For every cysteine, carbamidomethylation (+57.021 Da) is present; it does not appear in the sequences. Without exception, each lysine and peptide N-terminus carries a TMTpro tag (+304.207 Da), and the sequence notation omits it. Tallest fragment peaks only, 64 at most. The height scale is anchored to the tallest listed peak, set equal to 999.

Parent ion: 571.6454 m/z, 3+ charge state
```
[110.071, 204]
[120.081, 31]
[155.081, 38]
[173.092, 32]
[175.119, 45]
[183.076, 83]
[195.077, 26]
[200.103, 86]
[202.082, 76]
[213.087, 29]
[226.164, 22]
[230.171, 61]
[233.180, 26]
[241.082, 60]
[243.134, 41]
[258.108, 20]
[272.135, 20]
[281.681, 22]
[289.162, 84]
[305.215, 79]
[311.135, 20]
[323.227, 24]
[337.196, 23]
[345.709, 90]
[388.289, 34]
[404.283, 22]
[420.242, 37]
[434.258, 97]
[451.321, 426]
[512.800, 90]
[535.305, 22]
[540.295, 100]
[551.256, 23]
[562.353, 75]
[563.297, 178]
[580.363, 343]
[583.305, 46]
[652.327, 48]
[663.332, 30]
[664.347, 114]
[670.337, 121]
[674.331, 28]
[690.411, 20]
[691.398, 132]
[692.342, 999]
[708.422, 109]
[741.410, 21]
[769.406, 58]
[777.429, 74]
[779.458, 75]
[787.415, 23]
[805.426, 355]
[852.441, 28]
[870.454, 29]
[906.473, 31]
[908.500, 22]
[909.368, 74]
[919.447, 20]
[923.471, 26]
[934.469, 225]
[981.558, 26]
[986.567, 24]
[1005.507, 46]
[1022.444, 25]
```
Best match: EEEIEAQEK, confident
Molecular formula: C61[13C]14H123N13[15N]4O27 | Calculated monoisotopic mass: 1711.9125 Da | Precursor mass error: +1.1 ppm | Share of listed intensity explained: 68% | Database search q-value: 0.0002
Annotation: y1 = 451.32 | y1++ = 226.16 | y2 = 580.36 | y3 = 708.42 | y4 = 779.46 | y5 = 908.50 | b1 = 434.26 | b2 = 563.30 | b3 = 692.34 | b4 = 805.43 | b5 = 934.47 | b6 = 1005.51 | y2-H2O = 562.35 | y2-H2O++ = 281.68 | y3-H2O = 690.41 | y3-NH3 = 691.40 | y3-H2O++ = 345.71 | b3-H2O = 674.33 | b4-H2O = 787.42 | a2 = 535.31 | a3 = 664.35 | a4 = 777.43 | a5 = 906.47 | int AQ = 200.10 | int EI = 243.13 | int QE = 258.11 | whole tag = 305.22

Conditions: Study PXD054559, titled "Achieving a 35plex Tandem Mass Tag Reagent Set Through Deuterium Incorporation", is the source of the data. Derived from Homo sapiens. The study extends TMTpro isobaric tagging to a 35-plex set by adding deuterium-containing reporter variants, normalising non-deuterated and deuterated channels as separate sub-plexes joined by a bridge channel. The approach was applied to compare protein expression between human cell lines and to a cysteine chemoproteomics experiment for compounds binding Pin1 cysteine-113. Sample conditions: material: cells. Digestion of the proteins employed trypsin. Fragmentation type: HCD.